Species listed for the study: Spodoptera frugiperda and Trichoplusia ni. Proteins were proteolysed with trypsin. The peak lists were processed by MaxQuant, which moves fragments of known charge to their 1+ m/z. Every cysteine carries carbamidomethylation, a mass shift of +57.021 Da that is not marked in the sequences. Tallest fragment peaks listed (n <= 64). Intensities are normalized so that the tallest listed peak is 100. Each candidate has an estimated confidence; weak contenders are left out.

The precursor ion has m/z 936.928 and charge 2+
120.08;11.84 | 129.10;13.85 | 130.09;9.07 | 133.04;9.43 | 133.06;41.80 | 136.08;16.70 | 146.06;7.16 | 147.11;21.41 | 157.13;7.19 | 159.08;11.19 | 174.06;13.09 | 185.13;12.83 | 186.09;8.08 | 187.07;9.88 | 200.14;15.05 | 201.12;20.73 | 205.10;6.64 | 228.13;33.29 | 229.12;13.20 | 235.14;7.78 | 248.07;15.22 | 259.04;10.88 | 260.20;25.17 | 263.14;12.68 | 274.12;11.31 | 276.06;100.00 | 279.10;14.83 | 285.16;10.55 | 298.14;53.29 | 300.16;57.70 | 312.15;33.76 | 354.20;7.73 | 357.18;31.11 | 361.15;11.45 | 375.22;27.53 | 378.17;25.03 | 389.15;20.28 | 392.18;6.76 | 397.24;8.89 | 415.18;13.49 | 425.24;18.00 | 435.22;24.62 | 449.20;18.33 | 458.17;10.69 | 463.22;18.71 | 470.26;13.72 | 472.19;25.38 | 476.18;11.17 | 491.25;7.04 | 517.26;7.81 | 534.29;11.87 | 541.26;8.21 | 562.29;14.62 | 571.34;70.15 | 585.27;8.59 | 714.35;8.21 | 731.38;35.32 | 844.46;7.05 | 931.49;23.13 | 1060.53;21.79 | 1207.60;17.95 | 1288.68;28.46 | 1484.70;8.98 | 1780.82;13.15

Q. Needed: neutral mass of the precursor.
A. Subtract 1.00728 from the m/z and multiply the result by 2: 1871.841 Da.

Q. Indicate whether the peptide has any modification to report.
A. Yes, list oxidation to kynurenine on W5.

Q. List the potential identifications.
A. DCLSW(kyn)FESICPVDLK, probability 0.90

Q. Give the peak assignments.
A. 276.06: b2 | 571.34: y5 | 731.38: y6 | 312.15: internal-PVD | 375.22: y3 | 472.19: internal-CPVD | 260.20: y2 | 931.49: y8 | 1060.53: y9 | 147.11: y1 | 389.15: b3 | 425.24: internal-PVDL | 1207.60: y10 | 248.07: a2 | 129.10: y1-H2O | 120.08: imm F | 361.15: a3 | 476.18: b4 | 458.17: b4-H2O | 133.04: imm C(cam) | 130.09: y1-NH3 | 1484.70: y12 | 714.35: y6-NH3 | 844.46: y7

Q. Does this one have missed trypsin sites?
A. No site was missed.

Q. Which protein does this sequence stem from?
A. Aminomethyltransferase (SFRICE_007484, A0A2H1WFZ6, Spodoptera frugiperda), residues 98 to 112; number of other genes with the same peptide: 1.

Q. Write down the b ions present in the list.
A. b2, b3 and b4.